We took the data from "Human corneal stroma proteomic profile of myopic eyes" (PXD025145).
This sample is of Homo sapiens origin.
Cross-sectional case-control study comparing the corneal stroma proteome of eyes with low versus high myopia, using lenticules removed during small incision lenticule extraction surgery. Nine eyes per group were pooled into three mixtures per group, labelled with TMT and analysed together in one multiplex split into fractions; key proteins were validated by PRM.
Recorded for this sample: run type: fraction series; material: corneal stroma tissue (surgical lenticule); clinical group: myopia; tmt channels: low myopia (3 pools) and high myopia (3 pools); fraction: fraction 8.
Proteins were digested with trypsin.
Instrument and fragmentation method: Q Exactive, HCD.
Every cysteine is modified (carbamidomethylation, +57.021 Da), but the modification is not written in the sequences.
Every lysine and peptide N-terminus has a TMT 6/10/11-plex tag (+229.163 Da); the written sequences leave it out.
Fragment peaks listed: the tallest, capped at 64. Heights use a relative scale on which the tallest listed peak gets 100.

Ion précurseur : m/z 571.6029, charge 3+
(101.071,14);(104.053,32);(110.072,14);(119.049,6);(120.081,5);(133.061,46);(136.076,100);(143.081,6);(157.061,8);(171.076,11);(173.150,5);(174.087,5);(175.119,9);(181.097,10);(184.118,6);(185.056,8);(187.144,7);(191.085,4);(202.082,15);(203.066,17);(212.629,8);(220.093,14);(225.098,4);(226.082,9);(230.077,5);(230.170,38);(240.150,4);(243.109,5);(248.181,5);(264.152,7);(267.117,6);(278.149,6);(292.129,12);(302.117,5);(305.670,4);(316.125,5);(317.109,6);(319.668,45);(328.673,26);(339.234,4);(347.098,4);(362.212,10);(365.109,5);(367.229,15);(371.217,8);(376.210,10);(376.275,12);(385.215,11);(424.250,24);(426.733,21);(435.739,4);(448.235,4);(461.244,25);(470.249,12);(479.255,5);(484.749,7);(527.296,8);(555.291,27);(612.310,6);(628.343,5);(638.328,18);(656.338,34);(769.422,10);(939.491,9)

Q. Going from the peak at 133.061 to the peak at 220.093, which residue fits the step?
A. Gap: 87.032 | Match: serine (S) | Residue mass: 87.032

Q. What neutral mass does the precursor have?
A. Multiplying (m/z − 1.00728) by 3 gives a neutral mass of 1711.787 Da.

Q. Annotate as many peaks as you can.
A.
  133.061 y1
  220.093 y2
  367.229 b1
  184.118 b1^2
  424.250 b2
  212.629 b2^2
  555.291 b3
  278.149 b3^2
  656.338 b4
  328.673 b4^2
  769.422 b5
  385.215 b5^2
  435.739 b6^2
  479.255 b7^2
  202.082 y2-18
  203.066 y2-17
  316.125 y3-18
  317.109 y3-17
  638.328 b4-18
  319.668 b4-18^2
  376.210 b5-18^2
  426.733 b6-18^2
  939.491 b7-18
  470.249 b7-18^2
  339.234 a1
  527.296 a3
  628.343 a4
  243.109 QN internal
  292.129 YQ internal
  101.071 imm. Q
  104.053 imm. M
  110.072 imm. H
  136.076 imm. Y
  230.170 cleaved tag

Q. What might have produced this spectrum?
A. HGMTLTSMYQNSN (prob. 0.99)

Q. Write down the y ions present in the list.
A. y1 and y2.

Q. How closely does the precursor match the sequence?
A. Expected m/z 571.6026; deviation +0.5 ppm.

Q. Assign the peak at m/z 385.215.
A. At m/z 385.215: b5^2, corresponding to the first 5 residues (HGMTL), charge 2+.